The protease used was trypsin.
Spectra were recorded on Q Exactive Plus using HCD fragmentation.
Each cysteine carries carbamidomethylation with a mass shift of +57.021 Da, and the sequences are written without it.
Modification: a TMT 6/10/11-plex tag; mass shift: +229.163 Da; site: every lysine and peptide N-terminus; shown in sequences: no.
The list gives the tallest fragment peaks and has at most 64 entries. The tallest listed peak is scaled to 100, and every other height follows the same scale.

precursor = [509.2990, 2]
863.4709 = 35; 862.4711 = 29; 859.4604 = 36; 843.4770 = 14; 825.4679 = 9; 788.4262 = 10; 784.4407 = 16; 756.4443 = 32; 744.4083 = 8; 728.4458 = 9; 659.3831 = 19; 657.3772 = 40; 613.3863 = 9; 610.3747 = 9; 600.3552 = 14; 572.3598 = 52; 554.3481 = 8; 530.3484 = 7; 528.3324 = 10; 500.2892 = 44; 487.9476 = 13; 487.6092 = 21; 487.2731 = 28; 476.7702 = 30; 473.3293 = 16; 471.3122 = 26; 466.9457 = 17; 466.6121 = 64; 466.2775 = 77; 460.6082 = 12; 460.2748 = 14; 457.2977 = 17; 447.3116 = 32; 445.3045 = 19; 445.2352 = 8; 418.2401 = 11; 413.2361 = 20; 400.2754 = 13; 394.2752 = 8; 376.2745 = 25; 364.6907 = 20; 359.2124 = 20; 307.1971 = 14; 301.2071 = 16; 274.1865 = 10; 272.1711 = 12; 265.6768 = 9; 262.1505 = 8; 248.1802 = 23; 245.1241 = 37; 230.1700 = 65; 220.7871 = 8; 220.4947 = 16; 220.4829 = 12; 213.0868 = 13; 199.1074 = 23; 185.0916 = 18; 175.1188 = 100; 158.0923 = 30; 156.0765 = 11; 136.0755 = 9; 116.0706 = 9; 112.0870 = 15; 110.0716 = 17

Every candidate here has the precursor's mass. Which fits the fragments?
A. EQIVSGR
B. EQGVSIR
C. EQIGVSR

C, namely EQIGVSR.

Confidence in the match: 0.99
What each peak is:
mz,ion
175.1188,y1 +R
262.1505,y2 +S
418.2401,y4 +GV
659.3831,y6 +QI
359.2124,b1 +E
487.2731,b2 +Q
600.3552,b3 +I
657.3772,b4 +G
756.4443,b5 +V
843.4770,b6 +S
158.0923,y1-NH3
245.1241,y2-NH3
825.4679,b6-H2O
572.3598,a3
728.4458,a5
500.2892,precursor-H2O²⁺
112.0870,imm R-NH3
230.1700,tag ion